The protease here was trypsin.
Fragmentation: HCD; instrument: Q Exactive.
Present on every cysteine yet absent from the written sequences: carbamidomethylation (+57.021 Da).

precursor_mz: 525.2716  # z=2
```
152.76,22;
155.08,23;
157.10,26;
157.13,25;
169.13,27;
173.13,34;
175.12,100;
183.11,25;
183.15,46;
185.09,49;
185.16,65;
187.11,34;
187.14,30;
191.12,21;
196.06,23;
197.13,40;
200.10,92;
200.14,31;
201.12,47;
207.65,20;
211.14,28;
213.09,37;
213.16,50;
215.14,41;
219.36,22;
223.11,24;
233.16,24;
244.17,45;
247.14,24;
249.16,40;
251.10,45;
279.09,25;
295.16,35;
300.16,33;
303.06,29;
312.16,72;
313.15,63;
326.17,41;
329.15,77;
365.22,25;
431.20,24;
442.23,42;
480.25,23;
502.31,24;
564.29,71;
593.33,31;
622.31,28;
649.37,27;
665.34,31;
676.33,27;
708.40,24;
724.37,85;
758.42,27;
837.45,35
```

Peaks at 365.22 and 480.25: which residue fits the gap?
Gap 115.03: aspartate (D), residue mass 115.03.

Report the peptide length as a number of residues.
9 residues in total.

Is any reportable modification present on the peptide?
No, nothing to report.

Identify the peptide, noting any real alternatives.
DPLMLDAFK
Estimated confidence: confident

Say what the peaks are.
y6 724.37, a2 185.09, b3 326.17, b2 213.09, y7 837.45, y5 593.33, y3 365.22, y4 480.25

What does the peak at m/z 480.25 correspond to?
m/z 480.25 corresponds to y4, i.e. the last 4 residues (DAFK), charge 1+.